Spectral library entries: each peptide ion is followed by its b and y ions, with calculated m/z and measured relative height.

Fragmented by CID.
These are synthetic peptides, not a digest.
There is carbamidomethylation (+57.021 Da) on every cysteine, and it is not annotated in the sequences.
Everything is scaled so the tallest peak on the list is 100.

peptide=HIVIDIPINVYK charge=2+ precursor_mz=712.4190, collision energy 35
1) MZ=251.150|INT=22 b(2)
2) MZ=310.176|INT=3 y(2)
3) MZ=350.219|INT=9 b(3)
4) MZ=409.245|INT=1 y(3)
5) MZ=463.303|INT=7 b(4)
6) MZ=523.287|INT=2 y(4)
7) MZ=557.835|INT=4 b(10)(2+)
8) MZ=578.330|INT=14 b(5)
9) MZ=643.890|INT=1 y(11)(2+)
10) MZ=691.414|INT=20 b(6)
11) MZ=733.424|INT=23 y(6)
12) MZ=846.508|INT=21 y(7)
13) MZ=901.551|INT=2 b(8)
14) MZ=961.535|INT=24 y(8)
15) MZ=1015.594|INT=2 b(9)
16) MZ=1074.619|INT=36 y(9)
17) MZ=1114.662|INT=8 b(10)
18) MZ=1173.688|INT=100 y(10)
19) MZ=1277.725|INT=3 b(11)
20) MZ=1286.772|INT=6 y(11)

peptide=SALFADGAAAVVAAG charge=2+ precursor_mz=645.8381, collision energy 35
1) MZ=218.114|INT=12 y(3)
2) MZ=272.160|INT=19 b(3)
3) MZ=317.182|INT=37 y(4)
4) MZ=416.250|INT=31 y(5)
5) MZ=419.229|INT=19 b(4)
6) MZ=487.287|INT=37 y(6)
7) MZ=490.266|INT=25 b(5)
8) MZ=558.325|INT=87 y(7)
9) MZ=605.293|INT=25 b(6)
10) MZ=629.362|INT=44 y(8)
11) MZ=686.383|INT=19 y(9)
12) MZ=733.352|INT=44 b(8)
13) MZ=801.410|INT=25 y(10)
14) MZ=804.389|INT=44 b(9)
15) MZ=872.447|INT=19 y(11)
16) MZ=875.426|INT=44 b(10)
17) MZ=974.494|INT=100 b(11)
18) MZ=1019.516|INT=25 y(12)
19) MZ=1073.563|INT=44 b(12)
20) MZ=1144.600|INT=44 b(13)

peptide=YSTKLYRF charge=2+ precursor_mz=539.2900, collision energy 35
1) MZ=166.086|INT=2 y(1)
2) MZ=251.103|INT=7 b(2)
3) MZ=299.671|INT=2 y(4)(2+)
4) MZ=322.187|INT=10 y(2)
5) MZ=352.150|INT=2 b(3)
6) MZ=363.719|INT=12 y(5)(2+)
7) MZ=414.242|INT=59 y(6)(2+)
8) MZ=456.751|INT=59 b(7)(2+)
9) MZ=457.758|INT=67 y(7)(2+)
10) MZ=480.245|INT=6 b(4)
11) MZ=485.251|INT=59 y(3)
12) MZ=593.329|INT=13 b(5)
13) MZ=598.335|INT=100 y(4)
14) MZ=726.430|INT=34 y(5)
15) MZ=756.393|INT=5 b(6)
16) MZ=827.477|INT=28 y(6)
17) MZ=912.494|INT=3 b(7)
18) MZ=914.509|INT=6 y(7)

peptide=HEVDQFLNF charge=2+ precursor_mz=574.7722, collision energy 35
1) MZ=166.086|INT=7 y(1)
2) MZ=267.109|INT=2 b(2)
3) MZ=280.129|INT=48 y(2)
4) MZ=305.135|INT=3 b(5)(2+)
5) MZ=366.177|INT=3 b(3)
6) MZ=378.669|INT=9 b(6)(2+)
7) MZ=393.213|INT=11 y(3)
8) MZ=435.211|INT=68 b(7)(2+)
9) MZ=481.204|INT=5 b(4)
10) MZ=492.233|INT=46 b(8)(2+)
11) MZ=540.282|INT=13 y(4)
12) MZ=609.263|INT=20 b(5)
13) MZ=668.340|INT=3 y(5)
14) MZ=756.331|INT=52 b(6)
15) MZ=783.367|INT=3 y(6)
16) MZ=869.415|INT=100 b(7)
17) MZ=983.458|INT=41 b(8)

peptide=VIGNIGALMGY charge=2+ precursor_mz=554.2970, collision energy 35
1) MZ=182.081|INT=31 y(1)
2) MZ=213.160|INT=4 b(2)
3) MZ=239.103|INT=56 y(2)
4) MZ=270.181|INT=2 b(3)
5) MZ=370.143|INT=64 y(3)
6) MZ=384.224|INT=27 b(4)
7) MZ=483.227|INT=49 y(4)
8) MZ=497.308|INT=73 b(5)
9) MZ=611.286|INT=100 y(6)
10) MZ=625.367|INT=34 b(7)
11) MZ=724.370|INT=30 y(7)
12) MZ=738.451|INT=42 b(8)
13) MZ=838.413|INT=3 y(8)
14) MZ=869.491|INT=78 b(9)
15) MZ=895.434|INT=5 y(9)
16) MZ=926.513|INT=45 b(10)

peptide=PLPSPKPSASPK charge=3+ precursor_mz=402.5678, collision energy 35
1) MZ=211.144|INT=12 b(2)
2) MZ=293.663|INT=3 y(6)(2+)
3) MZ=310.692|INT=1 b(6)(2+)
4) MZ=406.237|INT=2 y(8)(2+)
5) MZ=449.753|INT=1 y(9)(2+)
6) MZ=489.267|INT=22 y(5)
7) MZ=498.280|INT=100 y(10)(2+)
8) MZ=554.822|INT=3 y(11)(2+)
9) MZ=586.320|INT=4 y(6)
10) MZ=811.467|INT=1 y(8)